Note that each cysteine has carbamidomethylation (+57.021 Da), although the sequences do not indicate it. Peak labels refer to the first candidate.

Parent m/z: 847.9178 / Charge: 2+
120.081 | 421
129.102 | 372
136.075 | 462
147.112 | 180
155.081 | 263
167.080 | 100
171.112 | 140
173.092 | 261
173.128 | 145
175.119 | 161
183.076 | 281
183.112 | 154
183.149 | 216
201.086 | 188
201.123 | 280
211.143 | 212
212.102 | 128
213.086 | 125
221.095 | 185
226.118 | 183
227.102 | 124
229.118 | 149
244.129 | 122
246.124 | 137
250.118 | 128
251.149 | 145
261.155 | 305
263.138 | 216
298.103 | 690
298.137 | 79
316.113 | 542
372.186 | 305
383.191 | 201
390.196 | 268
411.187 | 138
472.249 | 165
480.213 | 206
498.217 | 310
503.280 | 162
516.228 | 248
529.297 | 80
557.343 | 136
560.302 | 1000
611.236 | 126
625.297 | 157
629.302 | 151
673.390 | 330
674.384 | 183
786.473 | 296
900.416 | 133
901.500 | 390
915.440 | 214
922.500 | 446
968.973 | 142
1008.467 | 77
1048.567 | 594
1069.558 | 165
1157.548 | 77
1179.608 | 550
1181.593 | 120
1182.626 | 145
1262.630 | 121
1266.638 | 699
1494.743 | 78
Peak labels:
y1+: 147.11
y2+: 261.16
y3+: 390.20
y4+: 503.28
y5+: 560.30
y6+: 673.39
y7+: 786.47
y8+: 901.50
y9+: 1048.57
y10+: 1179.61
y11+: 1266.64
y13+: 1494.74
b2+: 201.09
b3+: 316.11
b5+: 516.23
y1-H2O+: 129.10
y2-NH3+: 244.13
y3-H2O+: 372.19
b2-H2O+: 183.08
b3-H2O+: 298.10
b4-H2O+: 411.19
b5-H2O+: 498.22
a2+: 173.09
internal IG: 171.11
internal LS-CO: 173.13
internal LS-H2O: 183.11
internal LS: 201.12
internal DL: 229.12
Imm-F: 120.08
Possible peptides:
#1 EADLSMFDLIGLENK	near certain
Mods: none | Calculated mass: 1693.8233 Da | Precursor error: -1.3 ppm | Matched intensity: 62% | Bonds covered: 13 of 14 | From protein: E1A-binding protein p400 (EP400, Q96L91) | Residues: 1407-1421 | Organism: Homo sapiens | Observed mass: 1693.821 Da

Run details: organism=Homo sapiens. Experimental condition: strain: K562; treatment: none (nuclear proteome); extract: nuclear extract, FASP digest; method: label-free, UPS2 spike-in. Cleaved with trypsin. The technique used to fragment the peptides was HCD.